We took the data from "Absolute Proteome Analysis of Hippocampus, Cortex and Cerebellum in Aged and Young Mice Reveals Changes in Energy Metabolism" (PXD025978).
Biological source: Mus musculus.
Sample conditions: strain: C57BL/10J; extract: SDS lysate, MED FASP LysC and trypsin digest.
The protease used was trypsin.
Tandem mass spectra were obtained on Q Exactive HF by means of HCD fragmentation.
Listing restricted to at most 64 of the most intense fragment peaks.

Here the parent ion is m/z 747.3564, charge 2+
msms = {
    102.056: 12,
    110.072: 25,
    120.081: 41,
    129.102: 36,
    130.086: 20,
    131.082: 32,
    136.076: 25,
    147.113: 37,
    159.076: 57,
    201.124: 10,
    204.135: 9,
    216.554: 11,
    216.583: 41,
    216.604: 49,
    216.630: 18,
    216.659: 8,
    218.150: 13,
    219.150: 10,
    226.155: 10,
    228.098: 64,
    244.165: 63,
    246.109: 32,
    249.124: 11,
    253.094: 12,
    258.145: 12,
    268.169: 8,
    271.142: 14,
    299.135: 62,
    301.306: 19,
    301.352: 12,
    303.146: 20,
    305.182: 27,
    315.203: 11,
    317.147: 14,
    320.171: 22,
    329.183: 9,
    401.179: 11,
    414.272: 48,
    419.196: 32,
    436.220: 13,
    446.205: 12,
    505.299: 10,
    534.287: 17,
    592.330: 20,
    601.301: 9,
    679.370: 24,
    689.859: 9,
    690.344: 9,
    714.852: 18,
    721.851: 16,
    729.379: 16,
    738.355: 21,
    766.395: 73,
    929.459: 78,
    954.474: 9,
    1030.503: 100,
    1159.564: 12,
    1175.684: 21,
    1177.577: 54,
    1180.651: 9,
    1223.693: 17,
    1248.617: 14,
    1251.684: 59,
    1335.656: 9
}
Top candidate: SASAFTYSSSSISAK (firm, 99%)
Mods: none
Calculated mass: 1492.7046 Da
Matched intensity: 56%
Organism: Mus musculus
Measured neutral mass: 1492.698 Da
Peaks accounted for: imm(F) (120.08); y1-H2O (129.10); y1-NH3 (130.09); a2 (131.08); imm(Y) (136.08); y1 (147.11); b2 (159.08); y2-NH3 (201.12); y2 (218.15); b3-H2O (228.10); b3 (246.11); FT internal (249.12); b4-H2O (299.14); y3 (305.18); b4 (317.15); b5-H2O (446.21); y5 (505.30); y6 (592.33); y7 (679.37); precursor-H2O++ (738.36); y8 (766.40); y9 (929.46); y10 (1030.50); y11-H2O (1159.56); y11 (1177.58); y12 (1248.62); y13 (1335.66)
Apparently also in the isolation window: YRPPPQTNLLAPK/2 at m/z 747.93, with y2 (244.17); y3 (315.20); b2 (320.17); y11 (1175.68); b10 (1180.65); b11 (1251.68)